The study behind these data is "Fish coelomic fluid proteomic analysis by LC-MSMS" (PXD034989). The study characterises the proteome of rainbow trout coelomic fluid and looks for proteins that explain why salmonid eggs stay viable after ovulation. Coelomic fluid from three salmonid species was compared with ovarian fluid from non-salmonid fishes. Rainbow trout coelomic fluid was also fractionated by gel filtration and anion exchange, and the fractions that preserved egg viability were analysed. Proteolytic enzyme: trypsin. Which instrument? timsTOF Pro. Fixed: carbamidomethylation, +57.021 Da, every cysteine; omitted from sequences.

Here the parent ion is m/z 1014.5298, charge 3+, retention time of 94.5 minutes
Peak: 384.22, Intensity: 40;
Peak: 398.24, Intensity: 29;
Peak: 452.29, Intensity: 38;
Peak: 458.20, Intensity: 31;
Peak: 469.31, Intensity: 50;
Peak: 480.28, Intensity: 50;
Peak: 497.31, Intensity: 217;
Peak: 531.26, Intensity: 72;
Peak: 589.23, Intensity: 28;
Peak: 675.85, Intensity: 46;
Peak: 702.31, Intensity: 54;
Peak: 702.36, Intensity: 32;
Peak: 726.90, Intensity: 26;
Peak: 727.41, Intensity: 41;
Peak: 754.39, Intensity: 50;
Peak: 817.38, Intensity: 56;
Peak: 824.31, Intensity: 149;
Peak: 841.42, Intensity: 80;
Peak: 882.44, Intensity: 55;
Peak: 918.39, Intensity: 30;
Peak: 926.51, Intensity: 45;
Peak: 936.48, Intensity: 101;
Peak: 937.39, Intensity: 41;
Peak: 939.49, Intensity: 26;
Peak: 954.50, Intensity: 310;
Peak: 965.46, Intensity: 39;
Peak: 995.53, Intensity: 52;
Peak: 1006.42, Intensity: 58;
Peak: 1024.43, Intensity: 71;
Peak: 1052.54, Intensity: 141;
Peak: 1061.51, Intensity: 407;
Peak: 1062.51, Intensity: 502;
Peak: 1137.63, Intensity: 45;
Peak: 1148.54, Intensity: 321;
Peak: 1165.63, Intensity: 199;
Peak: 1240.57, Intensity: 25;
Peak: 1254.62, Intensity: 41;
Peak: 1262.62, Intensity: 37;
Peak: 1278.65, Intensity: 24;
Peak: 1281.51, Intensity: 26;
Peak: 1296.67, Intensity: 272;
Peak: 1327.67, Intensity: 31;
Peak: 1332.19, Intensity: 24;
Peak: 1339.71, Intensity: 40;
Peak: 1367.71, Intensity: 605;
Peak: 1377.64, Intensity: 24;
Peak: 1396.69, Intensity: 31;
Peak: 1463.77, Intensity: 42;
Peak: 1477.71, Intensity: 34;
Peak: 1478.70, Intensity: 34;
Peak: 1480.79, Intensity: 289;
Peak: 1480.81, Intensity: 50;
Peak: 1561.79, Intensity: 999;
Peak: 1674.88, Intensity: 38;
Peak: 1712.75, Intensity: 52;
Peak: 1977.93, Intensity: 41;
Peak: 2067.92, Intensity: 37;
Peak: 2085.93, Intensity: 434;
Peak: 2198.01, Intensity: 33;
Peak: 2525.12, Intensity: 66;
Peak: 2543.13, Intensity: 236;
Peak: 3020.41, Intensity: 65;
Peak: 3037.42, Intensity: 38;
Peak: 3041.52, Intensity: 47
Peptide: QRPTGDNIIGIMALPPVAYEEVQGITMK (confidence 90%)
Modifications: none | Molecular formula: C134H221N35O41S2 | Monoisotopic mass: 3040.5726 Da | Precursor error: -1.6 ppm | Backbone bonds with an ion: 8 of 27 | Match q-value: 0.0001 | Protein: Inter-alpha-trypsin inhibitor heavy chain H3-like (LOC110494030, A0A8C7VP41)
Fragment assignments: 1561.79 [y14]; 882.44 [b8]; 995.53 [b9]; 1052.54 [b10]; 1165.63 [b11]; 1296.67 [b12]; 1367.71 [b13]; 1480.79 [b14]; 1332.19 [b25++]; 1278.65 [b12-H2O]; 675.85 [b13-NH3++]; 1463.77 [b14-NH3]; 1137.63 [a11]; 1339.71 [a13]; 398.24 [int NIIG]
Further peaks fit a co-eluting peptide: LGVNLPCSLPFESM(ox)TDLSPFDDNIVNK, 3+, precursor 1013.49. Ions: 384.22 [b4]; 497.31 [b5]; 754.39 [b7]; 841.42 [b8]; 954.50 [b9]; 1327.67 [b12]; 1477.71 [y13]; 1977.93 [b18]